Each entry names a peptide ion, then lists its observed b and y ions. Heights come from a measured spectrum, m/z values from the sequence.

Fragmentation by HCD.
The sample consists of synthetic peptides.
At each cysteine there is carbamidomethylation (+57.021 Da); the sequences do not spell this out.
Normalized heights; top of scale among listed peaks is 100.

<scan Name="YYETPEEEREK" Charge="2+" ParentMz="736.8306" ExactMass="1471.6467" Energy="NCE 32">
<mzs>147.113 327.134 432.257 456.177 458.722 509.246 557.224 561.299 573.767 655.299 690.342 819.384 916.437 1017.485 1146.527 1309.591 1326.548</mzs>
<intensities>2 44 5 18 21 14 7 7 8 11 8 6 100 36 40 5 1</intensities>
<assignment>"y(1)" "b(2)" "y(3)" "b(3)" "y(7)++" "y(8)++" "b(4)" "y(4)" "y(9)++" "y(10)++" "y(5)" "y(6)" "y(7)" "y(8)" "y(9)" "y(10)" "b(10)"</assignment>
</scan>

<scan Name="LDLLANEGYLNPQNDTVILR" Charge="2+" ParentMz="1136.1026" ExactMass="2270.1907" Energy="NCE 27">
<mzs>175.119 229.118 288.203 342.202 401.287 455.286 500.355 526.324 601.403 640.366 716.430 769.409 826.430 830.473 873.444 908.963 958.532 965.505 989.494 1055.584 1102.578 1169.627 1216.621 1282.711 1445.775 1502.796 1631.839 1745.882 1816.919</mzs>
<intensities>10 3 11 24 16 6 4 7 8 4 5 11 3 7 2 2 3 2 10 100 7 49 10 29 9 28 8 10 6</intensities>
<assignment>"y(1)" "b(2)" "y(2)" "b(3)" "y(3)" "b(4)" "y(4)" "b(5)" "y(5)" "b(6)" "y(6)" "b(7)" "b(8)" "y(7)" "y(15)++" "y(16)++" "y(8)" "y(17)++" "b(9)" "y(9)" "b(10)" "y(10)" "b(11)" "y(11)" "y(12)" "y(13)" "y(14)" "y(15)" "y(16)"</assignment>
</scan>

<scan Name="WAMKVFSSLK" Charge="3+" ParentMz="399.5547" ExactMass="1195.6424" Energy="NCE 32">
<mzs>147.113 217.634 258.124 259.133 260.197 347.229 389.164 404.750 434.261 470.270 505.789 581.329 616.328 680.398 808.493 939.533</mzs>
<intensities>62 1 10 2 32 30 5 18 70 9 12 100 2 78 37 3</intensities>
<assignment>"y(1)" "y(4)++" "b(2)" "b(4)++" "y(2)" "y(3)" "b(3)" "y(7)++" "y(4)" "y(8)++" "y(9)++" "y(5)" "b(5)" "y(6)" "y(7)" "y(8)"</assignment>
</scan>

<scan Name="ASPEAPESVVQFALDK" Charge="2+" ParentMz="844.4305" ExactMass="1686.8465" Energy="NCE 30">
<mzs>147.113 159.076 262.140 375.224 385.172 446.261 456.209 593.329 616.830 652.348 721.388 765.396 820.456 919.525 1006.557 1135.599 1232.652 1303.689 1432.732 1529.785</mzs>
<intensities>4 2 9 6 13 9 11 10 20 10 13 31 19 6 14 8 100 22 5 2</intensities>
<assignment>"y(1)" "b(2)" "y(2)" "y(3)" "b(4)" "y(4)" "b(5)" "y(5)" "y(11)++" "y(12)++" "y(6)" "y(14)++" "y(7)" "y(8)" "y(9)" "y(10)" "y(11)" "y(12)" "y(13)" "y(14)"</assignment>
</scan>

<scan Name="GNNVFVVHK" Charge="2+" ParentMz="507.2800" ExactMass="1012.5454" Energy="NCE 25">
<mzs>147.113 172.072 284.172 286.115 383.240 385.183 421.748 478.769 482.309 532.251 629.377 631.320 728.445 730.388 842.488 867.447</mzs>
<intensities>9 18 17 28 14 19 22 6 18 2 100 4 26 3 21 7</intensities>
<assignment>"y(1)" "b(2)" "y(2)" "b(3)" "y(3)" "b(4)" "y(7)++" "y(8)++" "y(4)" "b(5)" "y(5)" "b(6)" "y(6)" "b(7)" "y(7)" "b(8)"</assignment>
</scan>

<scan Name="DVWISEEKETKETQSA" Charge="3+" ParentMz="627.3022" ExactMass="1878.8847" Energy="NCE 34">
<mzs>177.087 215.103 305.146 401.182 406.193 511.262 514.266 535.236 575.783 640.304 663.331 673.335 683.820 737.857 740.362 764.378 833.402 893.421 1021.516 1150.559 1279.601 1366.633</mzs>
<intensities>82 87 13 53 12 10 7 7 15 12 19 7 100 4 64 24 66 21 18 6 5 11</intensities>
<assignment>"y(2)" "b(2)" "y(3)" "b(3)" "y(4)" "y(9)++" "b(4)" "y(5)" "y(10)++" "y(11)++" "y(6)" "b(11)++" "y(12)++" "b(12)++" "y(13)++" "y(7)" "y(14)++" "y(8)" "y(9)" "y(10)" "y(11)" "y(12)"</assignment>
</scan>